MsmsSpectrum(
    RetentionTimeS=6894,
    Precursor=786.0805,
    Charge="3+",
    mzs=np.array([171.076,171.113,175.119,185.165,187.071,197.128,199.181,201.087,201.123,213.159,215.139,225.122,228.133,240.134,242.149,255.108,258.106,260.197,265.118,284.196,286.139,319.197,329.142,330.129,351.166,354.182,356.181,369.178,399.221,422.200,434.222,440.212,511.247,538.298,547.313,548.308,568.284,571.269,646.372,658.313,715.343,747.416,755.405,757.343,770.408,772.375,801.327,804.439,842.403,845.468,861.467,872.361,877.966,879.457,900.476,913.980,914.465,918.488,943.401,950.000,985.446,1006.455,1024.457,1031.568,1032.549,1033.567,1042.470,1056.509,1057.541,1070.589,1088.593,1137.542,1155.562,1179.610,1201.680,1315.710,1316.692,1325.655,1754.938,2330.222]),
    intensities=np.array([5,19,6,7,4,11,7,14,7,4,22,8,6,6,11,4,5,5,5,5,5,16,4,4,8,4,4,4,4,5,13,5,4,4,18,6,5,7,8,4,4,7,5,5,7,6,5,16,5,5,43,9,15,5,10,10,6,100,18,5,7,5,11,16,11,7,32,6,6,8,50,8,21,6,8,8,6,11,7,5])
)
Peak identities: 319.197 -> y3, 434.222 -> y4, 547.313 -> y5, 646.372 -> y6, 747.416 -> y7, 804.439 -> y8, 861.467 -> y9, 918.488 -> y10, 1031.568 -> y11, 1088.593 -> y12, 1201.680 -> y13, 171.113 -> b2, 242.149 -> b3, 571.269 -> b6, 757.343 -> b8, 943.401 -> b10, 1042.470 -> b11, 1155.562 -> b12, 1325.655 -> b14, 201.123 -> y2-NH3, 900.476 -> y10-H2O, 1070.589 -> y12-H2O, 1024.457 -> b11-H2O, 1137.542 -> b12-H2O, 185.165 -> internal VL-CO, 187.071 -> internal GE, 201.087 -> internal AE, 213.159 -> internal VL, 228.133 -> internal GIG, 258.106 -> internal EAG, 284.196 -> internal LIG, 286.139 -> internal ADV, 330.129 -> internal AEE, 399.221 -> internal ADVL
Sequence: GIAEEAGEADVLIGIGGGTVLDTAK [very strong, 99%]
Mods: none; Elemental formula: C101H170N26O38; Monoisotopic mass: 2355.2169 Da; Explained intensity: 64%; Backbone bonds with an ion: 17 of 24; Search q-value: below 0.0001; Observed mass: 2355.220 Da; Order not shown by the fragments: G1-I2, E4-A6, G7-E8, A9-D10, T23-K25

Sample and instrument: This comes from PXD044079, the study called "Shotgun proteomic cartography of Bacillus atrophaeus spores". Organism: Bacillus atrophaeus ATCC 9372. Recorded for this sample: strain: ATCC 9372; material: spores; extract: SDS-PAGE single band, trypsin digest. Digestion of the proteins employed trypsin. The mass spectrometer used for acquisition was Q Exactive HF.